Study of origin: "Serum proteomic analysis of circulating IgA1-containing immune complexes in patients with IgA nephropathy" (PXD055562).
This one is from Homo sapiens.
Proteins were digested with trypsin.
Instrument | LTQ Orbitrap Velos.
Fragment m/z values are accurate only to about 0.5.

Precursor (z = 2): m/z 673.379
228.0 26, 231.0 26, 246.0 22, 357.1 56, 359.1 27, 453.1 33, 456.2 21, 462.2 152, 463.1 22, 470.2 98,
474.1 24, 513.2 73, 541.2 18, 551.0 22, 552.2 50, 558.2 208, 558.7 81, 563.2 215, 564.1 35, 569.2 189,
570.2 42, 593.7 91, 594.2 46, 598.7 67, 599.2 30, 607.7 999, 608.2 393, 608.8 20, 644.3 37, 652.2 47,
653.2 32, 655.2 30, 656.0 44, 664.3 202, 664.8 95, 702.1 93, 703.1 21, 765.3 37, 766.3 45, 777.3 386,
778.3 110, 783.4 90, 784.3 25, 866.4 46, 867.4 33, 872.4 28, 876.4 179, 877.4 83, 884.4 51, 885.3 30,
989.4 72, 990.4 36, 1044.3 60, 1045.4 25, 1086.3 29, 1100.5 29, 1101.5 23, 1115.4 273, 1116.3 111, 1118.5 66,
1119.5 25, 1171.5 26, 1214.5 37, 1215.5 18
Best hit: LNELVTLTCLAR (0.99)
Modifications: none | Calculated mass: 1344.7435 Da | Intensity explained: 63% | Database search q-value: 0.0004 | Observed mass: 1344.743 Da | Peptide ends: one end was not made by the enzyme
Peak labels:
228.0 26 [b2], 231.0 26 [?], 246.0 22 [y2], 357.1 56 [b3], 359.1 27 [y3], 453.1 33 [b4-NH3], 456.2 21 [?], 462.2 152 [y4], 463.1 22 [y4 isotope], 470.2 98 [b4],
474.1 24 [?], 513.2 73 [?], 541.2 18 [a5], 551.0 22 [?], 552.2 50 [b5-NH3], 558.2 208 [?], 558.7 81 [?], 563.2 215 [y5], 564.1 35 [y5 isotope], 569.2 189 [b5],
570.2 42 [b5 isotope], 593.7 91 [?], 594.2 46 [?], 598.7 67 [?], 599.2 30 [?], 607.7 999 [y11-H2O^2+], 608.2 393 [?], 608.8 20 [?], 644.3 37 [?], 652.2 47 [b6-H2O],
653.2 32 [?], 655.2 30 [?], 656.0 44 [?], 664.3 202 [prec-H2O^2+], 664.8 95 [?], 702.1 93 [?], 703.1 21 [?], 765.3 37 [b7-H2O], 766.3 45 [b7-NH3], 777.3 386 [y7],
778.3 110 [y7 isotope], 783.4 90 [b7], 784.3 25 [b7 isotope], 866.4 46 [b8-H2O], 867.4 33 [?], 872.4 28 [?], 876.4 179 [y8], 877.4 83 [y8 isotope], 884.4 51 [b8], 885.3 30 [b8 isotope],
989.4 72 [y9], 990.4 36 [y9 isotope], 1044.3 60 [?], 1045.4 25 [?], 1086.3 29 [?], 1100.5 29 [?], 1101.5 23 [?], 1115.4 273 [?], 1116.3 111 [?], 1118.5 66 [y10],
1119.5 25 [y10 isotope], 1171.5 26 [b11], 1214.5 37 [y11-H2O], 1215.5 18 [?]